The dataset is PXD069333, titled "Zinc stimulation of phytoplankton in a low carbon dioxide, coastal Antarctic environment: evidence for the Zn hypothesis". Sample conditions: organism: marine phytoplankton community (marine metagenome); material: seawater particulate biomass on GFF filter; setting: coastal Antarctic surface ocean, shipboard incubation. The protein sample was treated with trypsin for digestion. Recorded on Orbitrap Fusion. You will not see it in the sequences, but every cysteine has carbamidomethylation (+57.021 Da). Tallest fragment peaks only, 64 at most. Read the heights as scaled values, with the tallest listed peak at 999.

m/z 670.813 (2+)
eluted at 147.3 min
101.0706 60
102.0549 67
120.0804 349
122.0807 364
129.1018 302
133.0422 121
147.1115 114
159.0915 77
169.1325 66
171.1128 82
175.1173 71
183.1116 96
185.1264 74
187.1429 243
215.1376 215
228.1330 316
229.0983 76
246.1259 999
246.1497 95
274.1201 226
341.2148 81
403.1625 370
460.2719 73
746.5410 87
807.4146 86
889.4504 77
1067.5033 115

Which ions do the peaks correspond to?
{"102.0549": "immonium E", "120.0804": "immonium F", "129.1018": "y1-H2O", "133.0422": "a1", "147.1115": "y1", "185.1264": "int IA", "246.1259": "a2", "274.1201": "b2", "403.1625": "b3", "460.2719": "y4", "807.4146": "y7", "1067.5033": "y9"}

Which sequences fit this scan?
CLEMFAEIAEK
Estimated confidence: secure

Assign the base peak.
Peak m/z 246.1259 -> a2: the first 2 residues (CL), charge 1+, minus CO.